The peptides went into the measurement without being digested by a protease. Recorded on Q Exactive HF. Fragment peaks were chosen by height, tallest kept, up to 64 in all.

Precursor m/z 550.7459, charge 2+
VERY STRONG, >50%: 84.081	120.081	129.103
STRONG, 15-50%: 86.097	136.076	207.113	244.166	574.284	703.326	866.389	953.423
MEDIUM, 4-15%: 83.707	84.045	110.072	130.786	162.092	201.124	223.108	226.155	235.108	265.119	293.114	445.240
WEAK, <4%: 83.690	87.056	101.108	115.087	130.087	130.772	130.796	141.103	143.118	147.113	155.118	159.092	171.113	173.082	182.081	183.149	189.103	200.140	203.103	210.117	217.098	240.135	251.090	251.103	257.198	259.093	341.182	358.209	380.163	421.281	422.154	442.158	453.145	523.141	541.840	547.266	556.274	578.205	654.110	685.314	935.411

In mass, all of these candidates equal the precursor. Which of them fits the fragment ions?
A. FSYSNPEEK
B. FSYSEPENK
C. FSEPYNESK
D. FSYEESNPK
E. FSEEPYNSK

Candidate D. b and y ions matched in the spectrum: 5 for A, 5 for B, 4 for C, 9 for D and 4 for E.

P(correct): 99%
Peaks accounted for:
m/z 84.05: imm. E-H2O
m/z 84.08: imm. K-NH3
m/z 87.06: imm. N
m/z 101.11: imm. K
m/z 120.08: imm. F
m/z 129.10: y1-H2O
m/z 130.09: y1-NH3
m/z 136.08: imm. Y
m/z 147.11: y1
m/z 207.11: a2
m/z 217.10: b2-H2O
m/z 223.11: int. SY-CO
m/z 226.16: y2-H2O
m/z 235.11: b2
m/z 244.17: y2
m/z 251.10: int. SY
m/z 259.09: int. EE
m/z 265.12: int. YE-CO
m/z 293.11: int. YE
m/z 341.18: y3-NH3
m/z 358.21: y3
m/z 380.16: b3-H2O
m/z 422.15: int. YEE
m/z 445.24: y4
m/z 556.27: y5-H2O
m/z 574.28: y5
m/z 685.31: y6-H2O
m/z 703.33: y6
m/z 866.39: y7
m/z 935.41: y8-H2O
m/z 953.42: y8